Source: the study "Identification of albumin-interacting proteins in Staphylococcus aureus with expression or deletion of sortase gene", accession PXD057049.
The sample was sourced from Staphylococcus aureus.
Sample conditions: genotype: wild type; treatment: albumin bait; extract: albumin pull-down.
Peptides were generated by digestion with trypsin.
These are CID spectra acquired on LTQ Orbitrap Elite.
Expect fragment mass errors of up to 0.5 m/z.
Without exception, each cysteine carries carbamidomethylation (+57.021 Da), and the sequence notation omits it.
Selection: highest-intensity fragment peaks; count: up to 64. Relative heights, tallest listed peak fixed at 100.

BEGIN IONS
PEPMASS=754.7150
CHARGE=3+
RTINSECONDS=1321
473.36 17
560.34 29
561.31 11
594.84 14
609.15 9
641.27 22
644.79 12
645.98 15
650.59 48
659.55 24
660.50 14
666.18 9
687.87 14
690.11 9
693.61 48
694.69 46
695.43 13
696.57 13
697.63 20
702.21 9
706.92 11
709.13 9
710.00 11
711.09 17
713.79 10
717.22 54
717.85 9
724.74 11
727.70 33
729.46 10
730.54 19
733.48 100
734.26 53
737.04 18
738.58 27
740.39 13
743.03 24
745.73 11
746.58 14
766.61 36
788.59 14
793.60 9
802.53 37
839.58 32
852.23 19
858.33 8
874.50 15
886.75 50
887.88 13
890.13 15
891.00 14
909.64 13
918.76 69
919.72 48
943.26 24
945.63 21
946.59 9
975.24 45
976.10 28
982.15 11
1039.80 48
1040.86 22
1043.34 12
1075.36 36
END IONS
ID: IAELGTM[Oxidation]HRYEASGAVSGLQR, very high, 99%
Modified residues: oxidation on M7; Chemical formula: C95H156N30O32S; Calculated monoisotopic mass: 2261.1223 Da; Backbone bonds with an ion: 14 of 20; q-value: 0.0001; Taxon: Staphylococcus aureus; Precursor neutral mass: 2261.123 Da; Order not shown by the fragments: M7-H8, R9-Y10, S17-R21
Peak labels:
y17 2+: 918.76
y20 3+: 717.22
y19 3+: 693.61
y19 2+: 1039.80
y18 3+ or b11-H2O 2+: 650.59
y18 2+: 975.24
b15 2+: 802.53
y20 2+: 1075.36
y15 2+: 839.58
y5: 560.34
b13 2+: 738.58
y6 or b11 2+: 659.55
y10: 945.63
y13 2+: 697.63
y7: 730.54
b16 2+: 852.23
y4 or y10 2+: 473.36
y9: 874.50
y16 2+: 890.13
b10 2+: 594.84
y5 M+1: 561.31
y10 M+1: 946.59